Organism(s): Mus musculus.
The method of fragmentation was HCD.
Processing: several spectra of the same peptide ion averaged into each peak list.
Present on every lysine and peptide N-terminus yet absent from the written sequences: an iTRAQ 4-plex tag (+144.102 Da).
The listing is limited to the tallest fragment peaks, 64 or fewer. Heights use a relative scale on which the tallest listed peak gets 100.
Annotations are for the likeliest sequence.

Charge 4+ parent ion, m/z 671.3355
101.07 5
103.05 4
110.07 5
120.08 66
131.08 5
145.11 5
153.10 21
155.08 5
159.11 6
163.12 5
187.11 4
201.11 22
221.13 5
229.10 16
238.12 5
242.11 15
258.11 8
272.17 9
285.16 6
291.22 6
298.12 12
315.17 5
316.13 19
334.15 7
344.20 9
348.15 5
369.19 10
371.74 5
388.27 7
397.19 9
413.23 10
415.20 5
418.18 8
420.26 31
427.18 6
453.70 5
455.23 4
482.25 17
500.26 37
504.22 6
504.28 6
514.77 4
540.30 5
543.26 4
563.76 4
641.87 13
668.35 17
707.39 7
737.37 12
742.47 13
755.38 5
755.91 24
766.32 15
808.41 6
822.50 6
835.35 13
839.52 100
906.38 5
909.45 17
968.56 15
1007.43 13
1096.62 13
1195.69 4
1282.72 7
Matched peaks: 101.07 is imm(Q), 120.08 is imm(F), 145.11 is whole tag, 159.11 is int(SV-CO), 187.11 is int(SV), 201.11 is int(PM-CO), 229.10 is int(PM), 258.11 is int(QE), 272.17 is y(2), 298.12 is int(PMS-H2O), 315.17 is int(SVQ), 316.13 is int(PMS), 344.20 is b(2), 371.74 is y(5) 2+, 413.23 is b(3)-H2O, 415.20 is int(PMSV), 420.26 is y(6) 2+, 500.26 is b(4)-H3PO4, 504.28 is y(12) 3+, 540.30 is y(8)-NH3 2+, 543.26 is int(PMSVQ), 641.87 is y(10) 2+, 668.35 is b(6)-H3PO4, 707.39 is y(11) 2+, 742.47 is y(5), 755.38 is b(7)-H3PO4, 755.91 is y(12) 2+, 766.32 is b(6), 822.50 is y(6)-NH3, 835.35 is b(7)-H2O, 839.52 is y(6), 906.38 is b(8)-H2O, 968.56 is y(7), 1007.43 is b(9)-H2O, 1096.62 is y(8), 1195.69 is y(9), 1282.72 is y(10)
Best match: AQSS[Phospho]PASATFPMSVQEPPTKPR 50%; or AQS[Phospho]SPASATFPMSVQEPPTKPR 50%